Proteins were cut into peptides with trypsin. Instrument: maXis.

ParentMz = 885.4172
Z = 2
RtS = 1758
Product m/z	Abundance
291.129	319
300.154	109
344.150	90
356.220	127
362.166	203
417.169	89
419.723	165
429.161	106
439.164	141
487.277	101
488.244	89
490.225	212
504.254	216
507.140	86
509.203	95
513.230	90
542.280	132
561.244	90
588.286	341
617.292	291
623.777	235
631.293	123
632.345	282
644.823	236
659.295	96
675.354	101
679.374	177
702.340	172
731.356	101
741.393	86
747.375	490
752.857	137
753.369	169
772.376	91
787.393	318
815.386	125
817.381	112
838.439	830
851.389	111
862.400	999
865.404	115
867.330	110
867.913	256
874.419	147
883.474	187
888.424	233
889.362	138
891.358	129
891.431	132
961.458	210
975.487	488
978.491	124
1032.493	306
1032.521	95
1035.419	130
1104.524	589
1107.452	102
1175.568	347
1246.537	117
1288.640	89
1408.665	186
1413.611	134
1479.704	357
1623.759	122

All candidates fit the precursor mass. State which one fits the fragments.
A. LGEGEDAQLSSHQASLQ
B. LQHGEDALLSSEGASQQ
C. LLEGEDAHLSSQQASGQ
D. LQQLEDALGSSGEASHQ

It is C, LLEGEDAHLSSQQASGQ. For the b and y ions, the match counts are 2 for A, 4 for B, 10 for C and 1 for D.

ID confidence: firm
Marked peaks: y3 (291.129), y4 (362.166), y5 (490.225), b3 (356.220), b5 (542.280), b8 (865.404), b9 (978.491), b13 (1408.665), b14 (1479.704), b16 (1623.759), y10-NH3^2 (513.230), b14-H2O^2 (731.356)